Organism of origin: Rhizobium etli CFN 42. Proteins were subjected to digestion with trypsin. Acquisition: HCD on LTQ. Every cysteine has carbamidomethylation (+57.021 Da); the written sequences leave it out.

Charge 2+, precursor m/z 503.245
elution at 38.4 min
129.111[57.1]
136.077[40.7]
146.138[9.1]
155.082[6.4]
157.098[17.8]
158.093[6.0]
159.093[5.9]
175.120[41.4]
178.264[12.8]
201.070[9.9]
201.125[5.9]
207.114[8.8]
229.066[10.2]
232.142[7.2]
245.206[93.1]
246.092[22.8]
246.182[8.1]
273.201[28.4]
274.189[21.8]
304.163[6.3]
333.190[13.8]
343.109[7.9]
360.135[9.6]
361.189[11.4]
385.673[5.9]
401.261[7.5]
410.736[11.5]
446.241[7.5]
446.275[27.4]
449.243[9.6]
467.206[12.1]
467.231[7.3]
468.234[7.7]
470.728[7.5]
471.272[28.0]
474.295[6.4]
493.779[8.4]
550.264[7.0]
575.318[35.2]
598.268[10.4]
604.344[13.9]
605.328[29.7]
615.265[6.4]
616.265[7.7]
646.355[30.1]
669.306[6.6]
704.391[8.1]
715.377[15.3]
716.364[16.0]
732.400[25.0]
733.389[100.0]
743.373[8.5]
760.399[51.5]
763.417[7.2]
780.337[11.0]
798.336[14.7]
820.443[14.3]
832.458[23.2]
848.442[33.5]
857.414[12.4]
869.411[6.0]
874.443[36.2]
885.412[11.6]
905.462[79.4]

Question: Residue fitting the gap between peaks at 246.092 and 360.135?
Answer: The spacing of 114.043 matches asparagine (N), whose residue mass is 114.043.

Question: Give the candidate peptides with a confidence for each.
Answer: MNNAELTGR, 99%

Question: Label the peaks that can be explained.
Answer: 175.120 y1 | 232.142 y2 | 333.190 y3 | 446.275 y4 | 575.318 y5 | 646.355 y6 | 760.399 y7 | 874.443 y8 | 246.092 b2 | 360.135 b3 | 158.093 y1-NH3 | 743.373 y7-NH3 | 857.414 y8-NH3 | 229.066 b2-NH3 | 343.109 b3-NH3

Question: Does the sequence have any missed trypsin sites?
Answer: None present.